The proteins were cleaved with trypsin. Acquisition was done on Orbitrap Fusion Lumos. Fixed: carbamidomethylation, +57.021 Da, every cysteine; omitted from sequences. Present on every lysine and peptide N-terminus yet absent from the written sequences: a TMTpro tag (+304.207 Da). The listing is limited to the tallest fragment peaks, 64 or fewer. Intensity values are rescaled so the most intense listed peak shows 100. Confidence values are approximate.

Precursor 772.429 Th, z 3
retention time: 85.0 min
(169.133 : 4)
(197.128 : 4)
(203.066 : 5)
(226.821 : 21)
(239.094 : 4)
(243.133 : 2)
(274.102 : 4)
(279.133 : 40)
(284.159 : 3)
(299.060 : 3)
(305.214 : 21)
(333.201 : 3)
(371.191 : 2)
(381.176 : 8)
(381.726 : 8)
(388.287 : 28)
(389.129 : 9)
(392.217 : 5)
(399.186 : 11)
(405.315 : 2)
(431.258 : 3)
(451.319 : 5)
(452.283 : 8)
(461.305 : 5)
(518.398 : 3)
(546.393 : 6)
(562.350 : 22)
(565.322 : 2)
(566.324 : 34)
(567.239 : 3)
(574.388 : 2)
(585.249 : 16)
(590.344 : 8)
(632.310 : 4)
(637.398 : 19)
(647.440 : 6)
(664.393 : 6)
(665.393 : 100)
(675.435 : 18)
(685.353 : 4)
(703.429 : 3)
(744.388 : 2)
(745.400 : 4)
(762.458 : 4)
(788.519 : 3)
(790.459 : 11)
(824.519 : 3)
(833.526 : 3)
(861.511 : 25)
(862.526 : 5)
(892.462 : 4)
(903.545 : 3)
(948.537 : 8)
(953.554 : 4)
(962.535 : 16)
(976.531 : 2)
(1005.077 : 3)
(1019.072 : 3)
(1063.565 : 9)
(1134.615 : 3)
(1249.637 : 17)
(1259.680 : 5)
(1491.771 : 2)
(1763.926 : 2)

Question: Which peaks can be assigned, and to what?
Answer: y(2)+ +PY 279.133 | y(3)+ +L 392.217 | y(4)+ +K 824.519 | y(5)+ +E 953.554 | b(1)+ +F 452.283 | b(2)+ +N 566.324 | b(3)+ +V 665.393 | b(4)+ +P 762.458 | b(5)+ +V 861.511 | b(6)+ +S 948.537 | b(7)+ +D 1063.565 | b(8)+ +A 1134.615 | b(9)+ +D 1249.637 | b(11)+ +IE 1491.771 | b(12)++ +K 962.535 | b(13)++ +L 1019.072 | a(3)+ 637.398 | int. VP-CO 169.133 | int. VP 197.128 | int. SD 203.066 | int. IE 243.133 | int. SDA 274.102 | int. PVS 284.159 | int. SDAD 389.129 | int. PVSD 399.186 | int. KL-CO 518.398 | int. KL 546.393 | int. EK 562.350 | int. PVSDAD 585.249 | int. IEK 675.435 | int. IEKL 788.519 | int. DIEK 790.459 | whole tag 305.214

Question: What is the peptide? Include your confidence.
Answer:
1) FNVPVSDADIEKLPY [high]

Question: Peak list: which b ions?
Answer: b1, b2, b3, b4, b5, b6, b7, b8, b9, b11, b12 and b13.

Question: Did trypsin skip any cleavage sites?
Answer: The number of missed sites is 1: after K12.

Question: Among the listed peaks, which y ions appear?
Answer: y2, y3, y4 and y5.